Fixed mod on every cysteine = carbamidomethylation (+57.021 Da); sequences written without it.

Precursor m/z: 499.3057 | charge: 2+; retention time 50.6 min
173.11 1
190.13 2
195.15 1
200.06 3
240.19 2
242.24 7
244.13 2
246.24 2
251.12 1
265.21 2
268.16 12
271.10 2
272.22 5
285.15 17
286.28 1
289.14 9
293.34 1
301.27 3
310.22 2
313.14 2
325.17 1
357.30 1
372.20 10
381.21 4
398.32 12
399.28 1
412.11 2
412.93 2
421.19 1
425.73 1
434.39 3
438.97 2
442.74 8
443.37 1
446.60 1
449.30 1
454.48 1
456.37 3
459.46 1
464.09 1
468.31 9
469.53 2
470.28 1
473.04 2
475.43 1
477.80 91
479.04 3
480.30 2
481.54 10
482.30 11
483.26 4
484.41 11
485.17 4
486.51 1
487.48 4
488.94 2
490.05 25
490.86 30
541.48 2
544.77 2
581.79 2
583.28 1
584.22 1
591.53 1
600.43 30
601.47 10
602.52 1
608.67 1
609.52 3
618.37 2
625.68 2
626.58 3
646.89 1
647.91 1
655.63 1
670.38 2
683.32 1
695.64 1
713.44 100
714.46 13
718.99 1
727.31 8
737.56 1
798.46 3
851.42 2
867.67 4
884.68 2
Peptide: LK[Carbamyl]LVEAGPK
Certainty: strong
Also possible: nothing close
Calculated monoisotopic mass: 996.5968 Da; Precursor mass error: +0.1 ppm; Explained intensity: 41%; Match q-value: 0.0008; Source protein: NADH dehydrogenase-like protein YjlD (yjlD, P80861); Location: 193-201; Species: Bacillus subtilis; Order not fixed by the main ion series: V4-E5, G7-K9
Fragment assignments:
713.44,y7
600.43,y6
285.15,b2
714.46,y7+i
398.32,b3
268.16,b2-NH3
372.20,y4
601.47,y6+i
442.74,y8^2
381.21,b3-NH3
609.52,b5-NH3
301.27,y3
480.30,b4-NH3
399.28,b3+i

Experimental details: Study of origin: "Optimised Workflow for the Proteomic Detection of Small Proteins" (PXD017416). Source species: Bacillus subtilis subsp. subtilis str. 168. The sample: strain: 168 trp+; material: cells; extract: Lys-C digest; method: LTQ Orbitrap Elite, CID. The data were collected using CID fragmentation. Low-resolution MS/MS; allow 0.5 m/z on fragment masses.